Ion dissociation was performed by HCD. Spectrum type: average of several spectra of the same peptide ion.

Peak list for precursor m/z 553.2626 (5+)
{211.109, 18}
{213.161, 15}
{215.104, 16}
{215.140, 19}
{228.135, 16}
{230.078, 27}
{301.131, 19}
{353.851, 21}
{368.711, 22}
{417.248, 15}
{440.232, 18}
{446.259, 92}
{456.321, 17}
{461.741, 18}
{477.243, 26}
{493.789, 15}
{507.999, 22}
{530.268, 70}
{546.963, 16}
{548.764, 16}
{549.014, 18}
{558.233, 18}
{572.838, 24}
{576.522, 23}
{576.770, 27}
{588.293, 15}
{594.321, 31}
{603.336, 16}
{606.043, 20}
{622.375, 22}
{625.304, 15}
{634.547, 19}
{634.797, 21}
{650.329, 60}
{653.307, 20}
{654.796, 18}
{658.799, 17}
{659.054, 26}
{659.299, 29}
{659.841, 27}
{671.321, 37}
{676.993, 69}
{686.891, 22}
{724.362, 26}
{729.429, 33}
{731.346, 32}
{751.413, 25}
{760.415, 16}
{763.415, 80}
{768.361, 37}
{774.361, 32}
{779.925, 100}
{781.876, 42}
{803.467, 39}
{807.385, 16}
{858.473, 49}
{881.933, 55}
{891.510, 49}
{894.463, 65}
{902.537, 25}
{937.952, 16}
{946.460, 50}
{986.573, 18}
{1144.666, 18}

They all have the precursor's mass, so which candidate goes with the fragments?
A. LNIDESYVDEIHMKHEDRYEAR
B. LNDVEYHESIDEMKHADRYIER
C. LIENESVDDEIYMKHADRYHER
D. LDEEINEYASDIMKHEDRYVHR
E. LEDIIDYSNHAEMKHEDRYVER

Pick B, LNDVEYHESIDEMKHADRYIER.

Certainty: firm, 99%
Ions assigned: 417.248 = y3, 368.711 = y5^2, 461.741 = y7^2, 530.268 = y8^2, 353.851 = y8^3, 594.321 = y9^2, 659.841 = y10^2, 440.232 = y10^3, 724.362 = y11^2, 781.876 = y12^2, 881.933 = y14^2, 588.293 = y14^3, 946.460 = y15^2, 676.993 = y16^3, 731.346 = y17^3, 774.361 = y18^3, 807.385 = y19^3, 228.135 = b2, 937.952 = y15-17^2, 211.109 = b2-17